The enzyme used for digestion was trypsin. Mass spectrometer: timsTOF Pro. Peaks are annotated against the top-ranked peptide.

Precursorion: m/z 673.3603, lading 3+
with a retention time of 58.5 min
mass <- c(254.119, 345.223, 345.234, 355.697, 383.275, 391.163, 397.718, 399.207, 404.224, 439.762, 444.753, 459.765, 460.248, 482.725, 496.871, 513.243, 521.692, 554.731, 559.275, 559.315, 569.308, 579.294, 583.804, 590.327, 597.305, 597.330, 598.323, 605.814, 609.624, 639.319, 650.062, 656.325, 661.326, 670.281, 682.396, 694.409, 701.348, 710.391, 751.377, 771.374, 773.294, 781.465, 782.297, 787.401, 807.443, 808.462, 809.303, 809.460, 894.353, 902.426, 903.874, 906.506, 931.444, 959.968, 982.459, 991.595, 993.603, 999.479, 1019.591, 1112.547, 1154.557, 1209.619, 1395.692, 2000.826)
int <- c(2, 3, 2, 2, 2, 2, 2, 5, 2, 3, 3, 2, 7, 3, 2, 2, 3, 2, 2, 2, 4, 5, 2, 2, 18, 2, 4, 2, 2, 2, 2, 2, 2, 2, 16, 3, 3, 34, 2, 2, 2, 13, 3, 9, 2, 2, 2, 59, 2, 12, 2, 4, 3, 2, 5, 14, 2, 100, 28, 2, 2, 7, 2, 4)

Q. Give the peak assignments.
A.
y3 +IGR: 345.22
y4 +D: 460.25
y5 +V: 559.32
y7 +NN: 787.40
y8 +D: 902.43
y9 +P: 999.48
y11 +PI: 1209.62
b3 +NRQ: 399.21
b5 +PT: 597.31
b6 +I: 710.39
b6²⁺: 355.70
b7 +V: 809.46
b8 +P: 906.51
b9 +I: 1019.59
y6-NH3: 656.33
y9-NH3: 982.46
b2-NH3: 254.12
b5-H2O: 579.29
b8-H2O²⁺: 444.75
a5: 569.31
a6: 682.40
a7: 781.47
a9: 991.60

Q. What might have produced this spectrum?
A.
  NRQPTIVPIPDNNVDIGR (confidence 0.99)

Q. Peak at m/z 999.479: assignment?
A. That's y9 at m/z 999.479, in other words the last 9 residues (PDNNVDIGR), charge 1+.

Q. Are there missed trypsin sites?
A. Cleavage did not occur after R2; the total is 1.

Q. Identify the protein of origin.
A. Metalloendopeptidase (LOC116045230, A0A8D0ASB3, Sander lucioperca), residues 267 to 284; it is shared, with other genes numbering 1.

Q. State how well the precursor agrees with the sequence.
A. Theory gives m/z 673.3641; the error is then -5.7 ppm.